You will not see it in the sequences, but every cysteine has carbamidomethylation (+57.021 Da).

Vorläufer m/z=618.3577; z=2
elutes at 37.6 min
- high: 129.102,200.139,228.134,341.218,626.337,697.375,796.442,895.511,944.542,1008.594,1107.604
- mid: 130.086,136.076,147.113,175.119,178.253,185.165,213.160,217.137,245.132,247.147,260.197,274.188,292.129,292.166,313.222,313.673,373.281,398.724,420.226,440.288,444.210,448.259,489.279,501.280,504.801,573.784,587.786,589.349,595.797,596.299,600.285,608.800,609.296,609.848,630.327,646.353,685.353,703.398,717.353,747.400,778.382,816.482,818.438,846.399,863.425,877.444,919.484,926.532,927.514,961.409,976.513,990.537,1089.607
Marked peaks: 147.113 -> y1+ +K, 260.197 -> y2+ +L, 373.281 -> y3+ +L, 703.398 -> y6+ +NSE, 816.482 -> y7+ +I, 944.542 -> y8+ +Q, 1107.604 -> y9+ +Y, 292.166 -> b2+ +KY, 420.226 -> b3+ +Q, 863.425 -> b7+, 976.513 -> b8+ +L, 129.102 -> y1-H2O+, 130.086 -> y1-NH3+, 926.532 -> y8-H2O+, 927.514 -> y8-NH3+, 630.327 -> b5-NH3+, 717.353 -> b6-NH3+, 846.399 -> b7-NH3+, 444.210 -> int(INSE), 136.076 -> Y immonium
Peptide: KYQINSELLK (good)
Calculated mass: 1234.6921 Da
Precursor error: +7.0 ppm
Bond coverage: 7 of 9
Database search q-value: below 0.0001
Measured neutral mass: 1234.701 Da
Likely also present: NLLVVAHGGSLR, 2+, precursor 618.37. Ions: 175.119 -> y1+, 228.134 -> b2+, 341.218 -> b3+, 440.288 -> b4+, 489.279 -> y5+, 626.337 -> y6+, 697.375 -> y7+, 796.442 -> y8+, 895.511 -> y9+, 1008.594 -> y10+

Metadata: The sample material stems from Moorella thermoacetica ATCC 39073. Experimental condition: strain: ATCC 39073. Proteins were cut into peptides with trypsin. Note that the data were acquired on Orbitrap Fusion Lumos with HCD fragmentation.